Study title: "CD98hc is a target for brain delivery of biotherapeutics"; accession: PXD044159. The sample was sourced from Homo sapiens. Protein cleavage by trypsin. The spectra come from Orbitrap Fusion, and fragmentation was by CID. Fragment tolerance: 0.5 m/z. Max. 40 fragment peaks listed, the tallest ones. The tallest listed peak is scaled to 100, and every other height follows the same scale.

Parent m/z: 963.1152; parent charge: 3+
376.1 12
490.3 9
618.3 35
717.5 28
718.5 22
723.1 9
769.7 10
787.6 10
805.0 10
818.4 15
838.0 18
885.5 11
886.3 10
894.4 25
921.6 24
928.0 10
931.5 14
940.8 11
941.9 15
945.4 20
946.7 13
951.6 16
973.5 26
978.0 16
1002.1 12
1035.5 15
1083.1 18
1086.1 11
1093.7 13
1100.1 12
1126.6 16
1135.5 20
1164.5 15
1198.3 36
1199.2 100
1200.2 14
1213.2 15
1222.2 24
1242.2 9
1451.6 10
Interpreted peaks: 376.1 = y1; 490.3 = y2; 618.3 = y3; 717.5 = y4; 818.4 = y5; 946.7 = y6; 1093.7 = y7; 787.6 = y11++; 838.0 = y12++; 894.4 = y13++; 1083.1 = y16++; 1164.5 = y17++; 1222.2 = y18++; 723.1 = b6; 1451.6 = b12; 1035.5 = b17++; 1086.1 = b18++; 1135.5 = b19++; 1199.2 = b20++; 885.5 = y13-H2O++; 1126.6 = b19-H2O++; 1213.2 = y18-H2O++ or b10
First choice: DEAEDYYDVITHPMDFQTVQNK[TMT6plex]
Chance of being right: 0.99
PTMs: a TMT 6/10/11-plex tag on K22; Molecular formula: C124[13C]4H188N29[15N]O44S; Calculated monoisotopic mass: 2886.3221 Da; Precursor error: +0.6 ppm; Bonds covered: 14 of 21; Protein match: Tyrosine-protein kinase BAZ1B (BAZ1B, Q9UIG0); Protein's organism: Homo sapiens